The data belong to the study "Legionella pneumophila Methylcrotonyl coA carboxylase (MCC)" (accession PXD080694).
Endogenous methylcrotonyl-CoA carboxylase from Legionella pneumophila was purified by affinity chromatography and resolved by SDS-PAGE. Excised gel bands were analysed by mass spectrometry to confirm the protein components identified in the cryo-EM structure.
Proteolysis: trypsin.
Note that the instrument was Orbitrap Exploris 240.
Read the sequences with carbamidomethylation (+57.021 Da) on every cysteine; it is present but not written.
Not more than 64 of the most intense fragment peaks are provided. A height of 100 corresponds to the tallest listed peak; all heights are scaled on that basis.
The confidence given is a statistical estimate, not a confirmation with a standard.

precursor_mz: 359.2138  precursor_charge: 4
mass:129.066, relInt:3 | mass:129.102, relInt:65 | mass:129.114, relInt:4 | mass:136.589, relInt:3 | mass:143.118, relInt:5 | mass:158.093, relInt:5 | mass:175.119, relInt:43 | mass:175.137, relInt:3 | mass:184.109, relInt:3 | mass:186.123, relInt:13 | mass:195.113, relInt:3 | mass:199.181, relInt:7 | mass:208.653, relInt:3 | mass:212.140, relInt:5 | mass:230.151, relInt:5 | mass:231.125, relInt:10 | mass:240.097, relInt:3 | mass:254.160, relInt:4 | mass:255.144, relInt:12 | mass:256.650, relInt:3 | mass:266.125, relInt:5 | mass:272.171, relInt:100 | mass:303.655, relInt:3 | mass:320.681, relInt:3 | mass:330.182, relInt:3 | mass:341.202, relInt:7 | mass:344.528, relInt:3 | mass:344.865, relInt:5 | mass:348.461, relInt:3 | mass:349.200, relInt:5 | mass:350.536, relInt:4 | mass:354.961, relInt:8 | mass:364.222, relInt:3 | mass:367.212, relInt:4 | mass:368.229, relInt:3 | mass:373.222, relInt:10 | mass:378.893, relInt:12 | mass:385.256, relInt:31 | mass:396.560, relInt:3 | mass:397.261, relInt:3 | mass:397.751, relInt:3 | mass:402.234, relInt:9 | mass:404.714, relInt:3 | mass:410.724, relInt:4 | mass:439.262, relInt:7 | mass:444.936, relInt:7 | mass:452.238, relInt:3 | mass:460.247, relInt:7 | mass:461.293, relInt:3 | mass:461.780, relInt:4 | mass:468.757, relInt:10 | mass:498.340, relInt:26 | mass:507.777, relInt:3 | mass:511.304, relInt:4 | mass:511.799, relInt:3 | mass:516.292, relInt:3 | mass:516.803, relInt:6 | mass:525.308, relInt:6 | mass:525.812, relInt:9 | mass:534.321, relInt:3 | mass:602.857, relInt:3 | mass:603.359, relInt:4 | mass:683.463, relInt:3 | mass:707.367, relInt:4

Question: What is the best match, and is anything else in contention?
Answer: TKHQQQGKLLPR
Confidence: 0.99

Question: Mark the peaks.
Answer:
  129.114 imm R
  136.589 y2²⁺
  158.093 y1-NH3
  175.119 y1
  184.109 b3²⁺
  186.123 int GK
  212.140 b2-H2O
  230.151 b2
  254.160 y2-H2O
  255.144 y2-NH3
  266.125 int HQ
  272.171 y2
  303.655 b5-NH3²⁺
  349.200 b3-H2O
  350.536 b9³⁺
  354.961 parent-NH3⁴⁺
  367.212 b3
  368.229 y3-NH3
  385.256 y3
  397.751 y7-NH3²⁺
  402.234 y10³⁺
  404.714 b7²⁺
  444.936 y11³⁺
  460.247 b8-NH3²⁺
  461.780 y8-NH3²⁺
  468.757 b8²⁺
  498.340 y4
  516.292 b9-H2O²⁺
  525.812 y9-NH3²⁺
  534.321 y9²⁺
  602.857 y10²⁺
  603.359 y10²⁺+i
  683.463 y6

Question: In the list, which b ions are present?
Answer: b2, b3, b7, b8 and b9.

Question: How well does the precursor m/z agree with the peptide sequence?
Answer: Since the calculated m/z is 359.2138, the error works out to -0.1 ppm.

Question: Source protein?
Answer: Propionyl CoA carboxylase beta subunit (lpg1827, Q5ZUH1, Legionella pneumophila), residues 46 to 57.